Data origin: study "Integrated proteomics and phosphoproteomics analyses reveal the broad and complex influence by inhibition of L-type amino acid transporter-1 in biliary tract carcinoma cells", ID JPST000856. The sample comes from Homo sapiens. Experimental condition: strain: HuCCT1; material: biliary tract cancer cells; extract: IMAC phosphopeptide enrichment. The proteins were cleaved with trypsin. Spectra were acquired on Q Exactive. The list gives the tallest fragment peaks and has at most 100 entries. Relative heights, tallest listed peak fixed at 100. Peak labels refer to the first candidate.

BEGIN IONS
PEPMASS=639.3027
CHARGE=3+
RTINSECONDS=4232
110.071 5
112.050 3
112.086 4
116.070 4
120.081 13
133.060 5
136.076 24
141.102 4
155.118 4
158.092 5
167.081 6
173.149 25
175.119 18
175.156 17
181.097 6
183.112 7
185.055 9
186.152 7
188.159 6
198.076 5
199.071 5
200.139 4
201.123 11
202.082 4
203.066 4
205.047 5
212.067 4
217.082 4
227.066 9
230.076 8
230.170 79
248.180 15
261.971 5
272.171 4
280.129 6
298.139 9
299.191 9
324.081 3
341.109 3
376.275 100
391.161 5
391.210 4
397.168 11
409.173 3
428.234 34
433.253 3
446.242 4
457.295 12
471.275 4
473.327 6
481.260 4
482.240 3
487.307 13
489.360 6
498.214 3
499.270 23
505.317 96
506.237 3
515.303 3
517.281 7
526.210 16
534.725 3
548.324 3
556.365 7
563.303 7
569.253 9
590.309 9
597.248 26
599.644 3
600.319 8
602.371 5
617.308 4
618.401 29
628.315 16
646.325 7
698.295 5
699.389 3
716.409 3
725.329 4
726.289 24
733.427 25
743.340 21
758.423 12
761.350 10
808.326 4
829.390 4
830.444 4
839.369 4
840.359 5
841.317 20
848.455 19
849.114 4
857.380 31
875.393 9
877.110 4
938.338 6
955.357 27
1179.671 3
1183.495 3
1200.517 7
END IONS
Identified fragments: {"376.275": "y1", "505.317": "y2", "230.170": "tag ion", "428.234": "b2-H3PO4", "857.380": "b6-H3PO4", "618.401": "y3", "955.357": "b6", "597.248": "b3", "733.427": "y4", "726.289": "b4", "499.270": "b3-H3PO4", "743.340": "b5-H3PO4", "841.317": "b5", "848.455": "y5", "628.315": "b4-H3PO4", "526.210": "b2", "487.307": "y2-H2O", "397.168": "b1", "569.253": "a3", "230.076": "int. DN", "1200.517": "b9-H3PO4", "938.338": "b6-NH3", "698.295": "a4", "202.082": "int. DN-CO", "830.444": "y5-H2O", "498.214": "a2"}
Putative peptide: (tmt)-S(ph)EAEDNLDDLEK(tmt)
Certainty: 0.99
PTMs: a TMT 6/10/11-plex tag on the N-terminus, phosphorylation on S1 and a TMT 6/10/11-plex tag on K12; Molecular formula: C71[13C]8H129N16[15N]2O34P; Calculated mass: 1914.8865 Da; Mass error: -0.1 ppm; Intensity explained: 58%; Bond coverage: 11 of 11; Source protein: Serine/arginine repetitive matrix protein 1 (SRRM1, Q8IYB3); Position in protein: 874-885; Species: Homo sapiens; Precursor neutral mass: 1914.886 Da; Termini: one end was not made by the enzyme; Residues whose order the peaks leave open: none